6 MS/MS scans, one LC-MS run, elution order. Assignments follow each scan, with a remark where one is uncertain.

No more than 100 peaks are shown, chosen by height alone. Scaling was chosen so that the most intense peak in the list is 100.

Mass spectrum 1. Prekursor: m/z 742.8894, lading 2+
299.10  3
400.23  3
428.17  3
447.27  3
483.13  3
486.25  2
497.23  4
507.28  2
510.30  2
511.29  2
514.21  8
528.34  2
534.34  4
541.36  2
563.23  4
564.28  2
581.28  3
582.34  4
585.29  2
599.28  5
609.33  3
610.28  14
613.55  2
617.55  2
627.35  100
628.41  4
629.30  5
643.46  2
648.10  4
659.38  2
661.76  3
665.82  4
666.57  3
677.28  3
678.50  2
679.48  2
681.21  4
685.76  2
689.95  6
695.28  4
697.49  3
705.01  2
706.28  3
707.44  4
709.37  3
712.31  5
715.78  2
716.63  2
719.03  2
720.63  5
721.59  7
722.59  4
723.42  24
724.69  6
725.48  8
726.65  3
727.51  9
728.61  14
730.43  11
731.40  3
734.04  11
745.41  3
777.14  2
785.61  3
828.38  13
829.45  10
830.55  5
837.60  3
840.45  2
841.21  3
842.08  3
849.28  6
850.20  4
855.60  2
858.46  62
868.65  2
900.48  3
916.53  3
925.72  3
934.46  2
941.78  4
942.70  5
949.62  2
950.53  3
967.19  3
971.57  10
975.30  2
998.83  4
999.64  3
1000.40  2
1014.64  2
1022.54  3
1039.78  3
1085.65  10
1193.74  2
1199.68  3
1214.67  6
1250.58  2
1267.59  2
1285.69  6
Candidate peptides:
1) (+57.02)-AAAENIIPNSTGAAK - 65%
Ions assigned: 627.35 (b6), 858.46 (y9), 723.42 (b7-NH3), 610.28 (b6-NH3), 734.04 (precursor-H2O 2+), 971.57 (y10), 1085.65 (y11), 514.21 (b5), 1285.69 (y13), 1214.67 (y12), 534.34 (y6), 628.41 (b6 13C), 497.23 (b5-NH3), 745.41 (y8), 400.23 (b4), 447.27 (y5), 837.60 (b8), 609.33 (b6-H2O), 840.45 (y9-H2O), 1250.58 (b13-NH3), 934.46 (b9-NH3)

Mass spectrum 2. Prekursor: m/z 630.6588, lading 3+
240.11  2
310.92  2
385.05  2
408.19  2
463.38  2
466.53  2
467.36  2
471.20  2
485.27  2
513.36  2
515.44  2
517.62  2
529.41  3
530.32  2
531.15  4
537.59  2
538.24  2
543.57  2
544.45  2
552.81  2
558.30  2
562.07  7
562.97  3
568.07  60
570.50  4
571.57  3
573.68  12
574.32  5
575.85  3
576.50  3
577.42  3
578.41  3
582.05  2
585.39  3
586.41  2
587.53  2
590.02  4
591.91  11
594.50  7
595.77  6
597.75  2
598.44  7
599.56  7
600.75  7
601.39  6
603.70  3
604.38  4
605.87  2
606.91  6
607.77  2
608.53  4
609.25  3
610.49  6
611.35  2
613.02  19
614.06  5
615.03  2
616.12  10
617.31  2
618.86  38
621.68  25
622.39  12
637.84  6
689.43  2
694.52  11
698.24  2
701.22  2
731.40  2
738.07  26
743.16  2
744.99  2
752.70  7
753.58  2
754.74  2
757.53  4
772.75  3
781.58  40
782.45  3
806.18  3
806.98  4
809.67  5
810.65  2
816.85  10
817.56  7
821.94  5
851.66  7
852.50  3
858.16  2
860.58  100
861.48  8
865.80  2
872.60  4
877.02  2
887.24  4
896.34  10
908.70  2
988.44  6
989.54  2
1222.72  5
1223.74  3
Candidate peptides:
1) VASASSLSQDEVK(+57.02)ELNR - 65%
2) VASASSLSQDEVKE(+57.02)LNR - 5%
Ions assigned (best match): 860.58 (y15 2+), 568.07 (y15-H2O 3+), 781.58 (y13 2+), 738.07 (y12 2+), 694.52 (y11 2+), 591.91 (y16-H2O 3+), 896.34 (y16 2+), 816.85 (y14 2+), 616.12 (b7), 594.50 (y9 2+), 637.84 (y10 2+), 531.15 (y4), 485.27 (b6-H2O), 240.11 (b3-H2O), 617.31 (b7 13C)

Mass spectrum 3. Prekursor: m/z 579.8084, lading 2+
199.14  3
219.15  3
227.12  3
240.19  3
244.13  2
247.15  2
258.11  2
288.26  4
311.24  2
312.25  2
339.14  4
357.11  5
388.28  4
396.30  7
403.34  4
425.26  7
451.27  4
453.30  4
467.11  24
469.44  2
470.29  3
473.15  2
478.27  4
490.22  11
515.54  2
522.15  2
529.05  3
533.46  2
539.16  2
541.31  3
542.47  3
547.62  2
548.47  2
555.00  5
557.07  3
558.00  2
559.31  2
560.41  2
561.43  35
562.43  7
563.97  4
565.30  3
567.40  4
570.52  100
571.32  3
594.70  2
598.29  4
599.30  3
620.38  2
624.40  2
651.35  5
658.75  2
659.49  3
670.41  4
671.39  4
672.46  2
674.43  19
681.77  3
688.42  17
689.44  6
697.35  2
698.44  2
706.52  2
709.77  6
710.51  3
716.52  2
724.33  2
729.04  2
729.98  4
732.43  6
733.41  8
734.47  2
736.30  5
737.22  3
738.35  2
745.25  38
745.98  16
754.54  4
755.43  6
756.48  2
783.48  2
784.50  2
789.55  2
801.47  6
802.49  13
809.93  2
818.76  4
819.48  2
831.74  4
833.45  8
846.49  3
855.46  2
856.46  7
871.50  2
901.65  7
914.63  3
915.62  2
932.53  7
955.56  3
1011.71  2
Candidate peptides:
1) EQVGALASN(+0.98)IR - 99%
Theoretical neutral mass: 1157.6041 Da | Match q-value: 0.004 | Protein: Large ribosomal subunit protein uL6 (rplF, A6QJ77)
Ions assigned: 570.52 (precursor-H2O 2+), 745.25 (y7), 561.43 (y5), 467.11 (b5-H2O), 674.43 (y6), 802.49 (y8), 490.22 (y4), 396.30 (b4-H2O), 901.65 (y9), 562.43 (y5 13C), 357.11 (b3), 651.35 (b7-H2O), 403.34 (y3), 339.14 (b3-H2O), 598.29 (b6), 288.26 (y2), 240.19 (b2-H2O)

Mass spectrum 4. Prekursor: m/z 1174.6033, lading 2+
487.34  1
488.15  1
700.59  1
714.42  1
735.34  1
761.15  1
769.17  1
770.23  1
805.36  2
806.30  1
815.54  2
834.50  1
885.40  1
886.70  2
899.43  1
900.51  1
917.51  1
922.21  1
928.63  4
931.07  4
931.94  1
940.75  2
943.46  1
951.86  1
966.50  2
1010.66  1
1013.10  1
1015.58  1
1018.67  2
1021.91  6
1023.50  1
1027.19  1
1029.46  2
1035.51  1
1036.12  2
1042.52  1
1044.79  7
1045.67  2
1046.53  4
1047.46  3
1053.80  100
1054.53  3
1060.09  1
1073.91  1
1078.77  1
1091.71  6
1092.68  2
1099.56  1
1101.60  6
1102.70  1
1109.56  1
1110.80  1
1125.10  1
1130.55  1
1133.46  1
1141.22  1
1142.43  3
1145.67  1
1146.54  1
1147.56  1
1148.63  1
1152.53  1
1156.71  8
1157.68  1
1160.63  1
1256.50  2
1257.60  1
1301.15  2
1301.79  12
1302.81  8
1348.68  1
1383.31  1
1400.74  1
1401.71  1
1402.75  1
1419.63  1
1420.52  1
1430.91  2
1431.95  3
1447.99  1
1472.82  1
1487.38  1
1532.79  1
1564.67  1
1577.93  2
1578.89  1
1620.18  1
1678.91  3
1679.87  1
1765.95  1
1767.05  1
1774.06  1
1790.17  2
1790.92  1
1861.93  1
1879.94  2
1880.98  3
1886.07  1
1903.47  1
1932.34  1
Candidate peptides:
1) LQPENSTM(+15.99)EPIYLDNVAVIGK isolated at M+1 - 99%
Theoretical neutral mass: 2346.1777 Da | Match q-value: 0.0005 | Protein: LexA repressor (lexA, A6QGP1)
Ions assigned: 1053.80 (y19 2+), 1301.79 (y12), 1302.81 (y12 13C), 1044.79 (y19-H2O 2+), 1091.71 (y10), 928.63 (y9), 1046.53 (b9), 1678.91 (y15), 1880.98 (y17 13C), 1047.46 (b9 13C), 1430.91 (y13), 1577.93 (y14), 1092.68 (y10 13C), 1879.94 (y17), 815.54 (y8), 940.75 (y17 2+), 1578.89 (y14 13C), 1679.87 (y15 13C)

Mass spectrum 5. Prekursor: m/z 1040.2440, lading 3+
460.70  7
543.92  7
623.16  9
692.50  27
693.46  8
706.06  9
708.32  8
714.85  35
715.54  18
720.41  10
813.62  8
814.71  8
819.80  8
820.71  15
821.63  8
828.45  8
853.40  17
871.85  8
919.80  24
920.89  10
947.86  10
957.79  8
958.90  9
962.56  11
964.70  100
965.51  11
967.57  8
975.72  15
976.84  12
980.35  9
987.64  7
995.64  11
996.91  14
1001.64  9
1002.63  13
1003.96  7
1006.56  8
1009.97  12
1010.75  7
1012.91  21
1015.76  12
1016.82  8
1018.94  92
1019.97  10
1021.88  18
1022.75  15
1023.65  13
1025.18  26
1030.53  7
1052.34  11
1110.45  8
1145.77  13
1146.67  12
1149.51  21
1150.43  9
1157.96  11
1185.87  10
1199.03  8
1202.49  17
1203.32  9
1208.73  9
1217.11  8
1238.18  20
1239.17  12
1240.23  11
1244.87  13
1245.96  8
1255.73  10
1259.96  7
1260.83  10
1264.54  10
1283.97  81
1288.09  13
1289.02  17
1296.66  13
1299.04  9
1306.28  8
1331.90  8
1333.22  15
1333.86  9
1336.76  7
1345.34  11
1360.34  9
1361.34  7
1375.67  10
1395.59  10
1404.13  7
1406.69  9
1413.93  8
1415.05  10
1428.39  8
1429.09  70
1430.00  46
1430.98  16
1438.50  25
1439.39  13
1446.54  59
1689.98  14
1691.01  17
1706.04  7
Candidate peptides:
1) NKGVQLM(+15.99)LDAVIDYLPSPLDVKPIIGHR isolated at M+1 - 99%
Theoretical neutral mass: 3116.7056 Da | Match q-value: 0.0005 | Protein: Elongation factor G (fusA, A6QEJ9)
Ions assigned: 1429.09 (y13), 1430.00 (y13 13C), 692.50 (y6), 1438.50 (y26 2+), 919.80 (y8), 853.40 (y15 2+), 1691.01 (b15 13C), 820.71 (y7), 1689.98 (b15), 1296.66 (y23 2+), 1244.87 (y11), 1015.76 (b9), 1052.34 (y19 2+), 920.89 (y8 13C), 1185.87 (b11), 1375.67 (b25 2+), 623.16 (y11 2+), 1299.04 (b12), 1360.34 (y24 2+), 693.46 (y6 13C), 1245.96 (y11 13C), 1413.93 (b13), 821.63 (y7 13C), 1331.90 (y12), 543.92 (b10 2+), 987.64 (a9), 1404.13 (b26 2+), 460.70 (y8 2+)

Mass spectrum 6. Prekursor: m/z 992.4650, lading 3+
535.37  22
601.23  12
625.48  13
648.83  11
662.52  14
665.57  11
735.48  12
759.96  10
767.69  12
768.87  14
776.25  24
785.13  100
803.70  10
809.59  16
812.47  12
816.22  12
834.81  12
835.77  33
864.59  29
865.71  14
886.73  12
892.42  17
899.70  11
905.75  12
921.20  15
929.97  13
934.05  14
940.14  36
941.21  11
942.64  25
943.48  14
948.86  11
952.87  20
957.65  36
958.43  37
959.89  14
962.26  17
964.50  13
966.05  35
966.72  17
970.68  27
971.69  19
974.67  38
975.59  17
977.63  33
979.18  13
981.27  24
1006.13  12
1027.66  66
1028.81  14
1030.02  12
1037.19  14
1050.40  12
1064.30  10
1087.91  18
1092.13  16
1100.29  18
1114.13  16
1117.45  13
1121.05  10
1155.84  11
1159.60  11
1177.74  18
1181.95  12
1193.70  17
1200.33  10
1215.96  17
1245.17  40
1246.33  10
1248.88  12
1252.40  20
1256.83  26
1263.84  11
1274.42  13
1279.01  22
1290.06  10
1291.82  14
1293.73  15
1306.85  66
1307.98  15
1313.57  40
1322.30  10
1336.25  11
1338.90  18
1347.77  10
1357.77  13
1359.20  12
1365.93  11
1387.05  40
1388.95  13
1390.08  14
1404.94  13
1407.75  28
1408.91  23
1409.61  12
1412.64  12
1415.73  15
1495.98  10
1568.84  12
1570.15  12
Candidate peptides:
1) SEN(+0.98)GVISNPFFLTPEESVYEAEALM(+15.99)GK - 60%
2) SENGVISN(+0.98)PFFLTPEESVYEAEALM(+15.99)GK - 10%
Ions assigned (best match): 785.13 (y14 2+), 1027.66 (y9), 1306.85 (b12), 1387.05 (b25 2+), 1313.57 (b24 2+), 835.77 (y15 2+), 864.59 (y8), 1407.75 (b13), 1256.83 (b23 2+), 1408.91 (b13 13C), 535.37 (y5), 1087.91 (y19 2+), 892.42 (y16 2+), 1193.70 (b11), 1307.98 (b12 13C), 1028.81 (y9 13C), 865.71 (y8 13C), 1568.84 (y14), 735.48 (y7), 899.70 (b9)

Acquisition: Derived from Staphylococcus aureus subsp. aureus str. Newman. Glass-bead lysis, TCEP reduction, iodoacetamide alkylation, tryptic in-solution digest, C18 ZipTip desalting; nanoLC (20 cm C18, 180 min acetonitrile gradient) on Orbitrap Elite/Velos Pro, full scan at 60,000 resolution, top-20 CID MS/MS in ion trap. The sample: strain: Newman; material: cells; medium: chemically defined medium without methionine; treatment: methionine addition after methionine deprivation; dose: 10 mM methionine; time: 60 min after methionine addition; method: Orbitrap Elite, label-free. Protease: trypsin. Fragmentation method: CID. Low-resolution MS/MS; allow 0.5 m/z on fragment masses.